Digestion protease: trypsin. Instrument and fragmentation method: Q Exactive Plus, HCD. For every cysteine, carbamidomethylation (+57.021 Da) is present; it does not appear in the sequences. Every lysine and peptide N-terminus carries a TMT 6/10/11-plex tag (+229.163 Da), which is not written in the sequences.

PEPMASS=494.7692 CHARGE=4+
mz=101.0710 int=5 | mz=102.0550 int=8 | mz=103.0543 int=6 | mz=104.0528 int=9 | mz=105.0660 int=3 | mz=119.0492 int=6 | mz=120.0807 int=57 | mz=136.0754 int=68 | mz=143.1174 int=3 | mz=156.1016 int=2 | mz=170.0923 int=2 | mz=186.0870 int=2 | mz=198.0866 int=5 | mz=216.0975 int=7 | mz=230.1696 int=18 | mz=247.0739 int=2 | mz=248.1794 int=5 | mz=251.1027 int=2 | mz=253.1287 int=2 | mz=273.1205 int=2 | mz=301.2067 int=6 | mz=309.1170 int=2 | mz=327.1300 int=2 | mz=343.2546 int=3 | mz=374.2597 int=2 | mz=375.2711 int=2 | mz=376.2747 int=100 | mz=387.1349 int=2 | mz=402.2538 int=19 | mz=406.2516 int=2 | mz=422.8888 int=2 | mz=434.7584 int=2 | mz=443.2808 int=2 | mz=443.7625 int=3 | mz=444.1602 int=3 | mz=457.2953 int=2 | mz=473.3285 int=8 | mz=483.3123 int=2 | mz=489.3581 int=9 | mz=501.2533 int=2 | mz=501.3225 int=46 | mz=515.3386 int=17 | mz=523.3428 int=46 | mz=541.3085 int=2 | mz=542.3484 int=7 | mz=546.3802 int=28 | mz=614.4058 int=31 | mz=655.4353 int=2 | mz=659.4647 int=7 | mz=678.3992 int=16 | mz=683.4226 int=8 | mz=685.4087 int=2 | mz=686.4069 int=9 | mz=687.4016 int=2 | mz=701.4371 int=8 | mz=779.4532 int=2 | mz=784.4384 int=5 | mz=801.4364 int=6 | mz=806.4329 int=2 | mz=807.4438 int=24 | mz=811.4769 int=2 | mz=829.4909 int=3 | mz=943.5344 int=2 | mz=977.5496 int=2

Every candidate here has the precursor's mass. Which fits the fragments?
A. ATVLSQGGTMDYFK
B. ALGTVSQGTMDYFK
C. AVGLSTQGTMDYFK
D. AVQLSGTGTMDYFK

A

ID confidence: high, 99%
Peak assignments: imm(Q) at 101.07; imm(M) at 104.05; imm(F) at 120.08; imm(Y) at 136.08; int. QG at 186.09; int. SQ-H2O at 198.09; int. SQ at 216.10; intact tag at 230.17; int. MD at 247.07; int. SQG at 273.12; b1 at 301.21; a2 at 374.26; y1 at 376.27; b2 at 402.25; a3 at 473.33; b3-H2O at 483.31; b3 at 501.32; y2 at 523.34; b4 at 614.41; b5-H2O at 683.42; y3 at 686.41; b5 at 701.44; y4 at 801.44; b6 at 829.49; b8 at 943.53